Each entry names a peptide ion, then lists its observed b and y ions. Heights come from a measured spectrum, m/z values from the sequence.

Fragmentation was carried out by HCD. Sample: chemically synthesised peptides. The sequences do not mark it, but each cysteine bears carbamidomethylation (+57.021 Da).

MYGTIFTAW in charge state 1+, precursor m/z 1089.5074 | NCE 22
- 205.097 (3) = y1
- 276.134 (11) = y2
- 295.111 (3) = b2
- 352.133 (3) = b3
- 377.182 (6) = y3
- 453.180 (17) = b4
- 524.250 (50) = y4
- 566.264 (34) = b5
- 637.334 (21) = y5
- 713.333 (40) = b6
- 795.404 (14) = y7
- 814.380 (49) = b7
- 885.417 (100) = b8
- 958.467 (4) = y8

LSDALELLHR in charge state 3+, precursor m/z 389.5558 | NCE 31
- 175.119 (39) = y1
- 201.123 (12) = b2
- 213.135 (1) = y3++
- 269.677 (3) = y4++
- 312.178 (36) = y2
- 316.150 (4) = b3
- 334.198 (6) = y5++
- 387.187 (12) = b4
- 390.740 (14) = y6++
- 425.262 (48) = y3
- 426.259 (23) = y7++
- 483.772 (9) = y8++
- 500.271 (1) = b5
- 527.288 (12) = y9++
- 538.346 (67) = y4
- 629.314 (4) = b6
- 667.389 (100) = y5
- 780.473 (35) = y6
- 851.510 (21) = y7
- 966.537 (2) = y8

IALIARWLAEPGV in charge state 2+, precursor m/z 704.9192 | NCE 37
- 118.086 (2) = y1
- 175.108 (13) = y2
- 185.128 (20) = b2
- 272.160 (100) = y3
- 298.213 (12) = b3
- 401.203 (1) = y4
- 411.297 (2) = b4
- 638.435 (10) = b6
- 824.514 (7) = b7
- 927.505 (2) = y8
- 937.598 (8) = b8
- 998.542 (9) = y9
- 1008.635 (16) = b9
- 1111.626 (7) = y10
- 1137.678 (49) = b10
- 1224.710 (4) = y11
- 1291.752 (1) = b12
- 1295.747 (2) = y12

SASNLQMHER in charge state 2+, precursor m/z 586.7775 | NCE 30
- 159.076 (40) = b2
- 175.119 (18) = y1
- 246.108 (11) = b3
- 304.162 (22) = y2
- 350.663 (2) = y5++
- 360.151 (10) = b4
- 407.205 (8) = y6++
- 441.220 (42) = y3
- 464.227 (20) = y7++
- 473.235 (17) = b5
- 499.722 (3) = b9++
- 507.743 (80) = y8++
- 543.261 (20) = y9++
- 572.261 (64) = y4
- 601.294 (2) = b6
- 700.320 (100) = y5
- 813.404 (46) = y6
- 869.393 (6) = b8
- 927.447 (33) = y7
- 998.436 (8) = b9
- 1014.479 (56) = y8

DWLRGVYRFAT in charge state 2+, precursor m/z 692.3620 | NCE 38
- 120.066 (11) = y1
- 191.103 (5) = y2
- 302.114 (54) = b2
- 415.198 (4) = b3
- 485.267 (5) = y8++
- 494.272 (4) = y4
- 523.780 (30) = b8++
- 541.809 (5) = y9++
- 571.299 (9) = b4
- 597.314 (7) = b9++
- 628.320 (4) = b5
- 632.833 (9) = b10++
- 634.849 (100) = y10++
- 657.336 (9) = y5
- 727.389 (14) = b6
- 756.404 (4) = y6
- 813.425 (32) = y7
- 890.452 (11) = b7

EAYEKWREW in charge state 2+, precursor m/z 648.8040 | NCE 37
- 201.087 (36) = b2
- 205.097 (12) = y1
- 334.140 (2) = y2
- 364.150 (8) = b3
- 402.711 (10) = y5++
- 467.233 (3) = y6++
- 482.238 (5) = b7++
- 490.241 (48) = y3
- 493.193 (2) = b4
- 546.759 (7) = b8++
- 548.764 (10) = y7++
- 584.283 (10) = y8++
- 676.320 (100) = y4
- 804.415 (91) = y5
- 933.458 (72) = y6
- 1096.521 (35) = y7
- 1167.558 (4) = y8

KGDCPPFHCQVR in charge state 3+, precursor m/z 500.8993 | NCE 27
- 175.119 (8) = y1
- 279.621 (2) = b5++
- 301.151 (6) = b3
- 350.171 (23) = y5++
- 402.246 (6) = y3
- 461.181 (8) = b4
- 470.211 (9) = b8++
- 472.232 (8) = y7++
- 520.758 (58) = y8++
- 550.226 (2) = b9++
- 558.234 (8) = b5
- 562.277 (37) = y4
- 600.774 (37) = y9++
- 614.255 (4) = b10++
- 655.287 (1) = b6
- 658.287 (7) = y10++
- 663.790 (4) = b11++
- 686.798 (100) = y11++
- 699.336 (29) = y5
- 802.355 (13) = b7
- 846.404 (7) = y6
- 943.457 (13) = y7
- 1040.509 (11) = y8

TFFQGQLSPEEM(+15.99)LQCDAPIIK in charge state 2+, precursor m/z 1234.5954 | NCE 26
- 147.113 (2) = y1
- 249.123 (19) = b2
- 260.197 (11) = y2
- 396.192 (10) = b3
- 470.334 (47) = y4
- 524.250 (11) = b4
- 541.371 (21) = y5
- 581.272 (7) = b5
- 656.398 (9) = y6
- 709.330 (22) = b6
- 780.376 (12) = y13++
- 816.428 (24) = y7
- 822.414 (28) = b7
- 909.446 (24) = b8
- 944.487 (15) = y8
- 972.974 (8) = y17++
- 1037.003 (10) = y18++
- 1057.571 (13) = y9
- 1110.537 (9) = y19++
- 1204.606 (12) = y10
- 1333.649 (10) = y11
- 1462.692 (2) = y12
- 1524.704 (4) = b13
- 1559.744 (100) = y13
- 1646.776 (61) = y14
- 1759.860 (14) = y15
- 1944.941 (8) = y17

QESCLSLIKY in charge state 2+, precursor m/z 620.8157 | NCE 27
- 182.081 (32) = y1
- 258.108 (16) = b2
- 310.176 (100) = y2
- 345.140 (12) = b3
- 423.260 (19) = y3
- 448.749 (4) = y7++
- 530.279 (5) = b9++
- 536.344 (14) = y4
- 623.376 (48) = y5
- 736.460 (25) = y6
- 818.371 (7) = b7
- 896.491 (14) = y7
- 931.455 (7) = b8
- 983.523 (52) = y8
- 1112.566 (8) = y9

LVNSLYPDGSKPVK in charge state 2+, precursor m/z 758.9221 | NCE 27
- 147.113 (5) = y1
- 213.160 (14) = b2
- 327.203 (10) = b3
- 343.234 (11) = y3
- 414.235 (14) = b4
- 471.329 (2) = y4
- 495.766 (2) = y9++
- 527.319 (12) = b5
- 552.308 (1) = y10++
- 595.824 (3) = y11++
- 615.382 (11) = y6
- 652.846 (32) = y12++
- 690.382 (10) = b6
- 702.380 (7) = y13++
- 730.409 (4) = y7
- 827.462 (100) = y8
- 990.525 (67) = y9
- 1046.515 (1) = b10
- 1103.609 (12) = y10
- 1174.610 (1) = b11
- 1190.642 (13) = y11
- 1304.684 (18) = y12
- 1370.731 (2) = b13

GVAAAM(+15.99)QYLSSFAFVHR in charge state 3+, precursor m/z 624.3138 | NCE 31
- 157.097 (88) = b2
- 175.119 (27) = y1
- 206.127 (1) = y3++
- 228.134 (66) = b3
- 279.661 (7) = y4++
- 299.171 (15) = b4
- 312.178 (40) = y2
- 315.180 (8) = y5++
- 370.208 (4) = b5
- 388.714 (7) = y6++
- 411.246 (38) = y3
- 432.230 (6) = y7++
- 475.746 (12) = y8++
- 517.244 (4) = b6
- 532.288 (7) = y9++
- 558.315 (54) = y4
- 613.819 (8) = y10++
- 629.352 (62) = y5
- 645.302 (6) = b7
- 677.849 (11) = y11++
- 751.366 (16) = y12++
- 776.420 (31) = y6
- 786.885 (14) = y13++
- 808.366 (7) = b8
- 822.404 (10) = y14++
- 857.922 (13) = y15++
- 863.452 (42) = y7
- 921.450 (3) = b9
- 950.484 (100) = y8
- 1063.568 (52) = y9
- 1226.632 (31) = y10
- 1354.690 (15) = y11

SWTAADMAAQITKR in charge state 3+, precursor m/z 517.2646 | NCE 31
- 175.119 (14) = y1
- 274.119 (51) = b2
- 303.214 (4) = y2
- 358.724 (4) = y6++
- 375.166 (5) = b3
- 394.243 (6) = y7++
- 404.262 (14) = y3
- 459.763 (18) = y8++
- 517.277 (27) = y9++
- 517.346 (11) = y4
- 552.795 (44) = y10++
- 588.314 (41) = y11++
- 638.838 (100) = y12++
- 645.404 (14) = y5
- 716.441 (26) = y6
- 787.478 (23) = y7
- 918.519 (9) = y8
- 1033.546 (10) = y9
- 1104.583 (8) = y10